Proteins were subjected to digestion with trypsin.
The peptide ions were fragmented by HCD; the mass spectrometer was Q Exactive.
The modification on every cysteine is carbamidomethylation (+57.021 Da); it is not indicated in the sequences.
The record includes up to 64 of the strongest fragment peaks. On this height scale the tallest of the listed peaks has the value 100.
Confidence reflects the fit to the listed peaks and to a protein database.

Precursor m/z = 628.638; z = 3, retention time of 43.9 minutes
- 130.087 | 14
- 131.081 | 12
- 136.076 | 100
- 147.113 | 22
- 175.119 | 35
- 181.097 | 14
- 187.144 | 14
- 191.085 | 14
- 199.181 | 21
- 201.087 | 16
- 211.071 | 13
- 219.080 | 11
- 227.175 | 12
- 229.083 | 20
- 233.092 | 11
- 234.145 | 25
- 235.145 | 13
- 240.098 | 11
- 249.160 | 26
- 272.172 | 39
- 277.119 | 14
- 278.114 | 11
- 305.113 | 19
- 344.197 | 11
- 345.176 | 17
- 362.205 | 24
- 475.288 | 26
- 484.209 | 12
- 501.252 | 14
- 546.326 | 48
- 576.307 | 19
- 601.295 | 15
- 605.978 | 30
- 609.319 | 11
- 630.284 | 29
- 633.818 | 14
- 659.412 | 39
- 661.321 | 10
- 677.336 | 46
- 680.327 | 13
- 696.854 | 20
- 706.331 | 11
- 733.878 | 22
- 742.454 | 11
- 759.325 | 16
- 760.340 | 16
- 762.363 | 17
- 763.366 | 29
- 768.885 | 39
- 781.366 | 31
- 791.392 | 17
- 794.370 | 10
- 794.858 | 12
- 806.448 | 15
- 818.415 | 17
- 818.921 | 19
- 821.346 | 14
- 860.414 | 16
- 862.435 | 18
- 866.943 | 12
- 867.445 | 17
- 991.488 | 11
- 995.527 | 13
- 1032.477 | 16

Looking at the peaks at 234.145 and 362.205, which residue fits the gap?
Observed difference: 128.060. Matching residue: glutamine (Q). Residue mass: 128.059.

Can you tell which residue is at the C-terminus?
K, that is, lysine.

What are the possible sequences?
MSMKEVDEQM[Oxidation]LAIQSK, probability 0.99

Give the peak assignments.
130.09 = y1-17 | 147.11 = y1 | 191.09 = a2 | 219.08 = b2 | 234.15 = y2 | 344.20 = y3-18 | 345.18 = y3-17 | 362.21 = y3 | 475.29 = y4 | 546.33 = y5 | 659.41 = y6 | 706.33 = b6 | 806.45 = y7 | 821.35 = b7

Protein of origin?
Tubulin beta-3 chain (TUBB3, Q13509, Homo sapiens), residues 321 to 336; number of other genes with the same peptide: 2.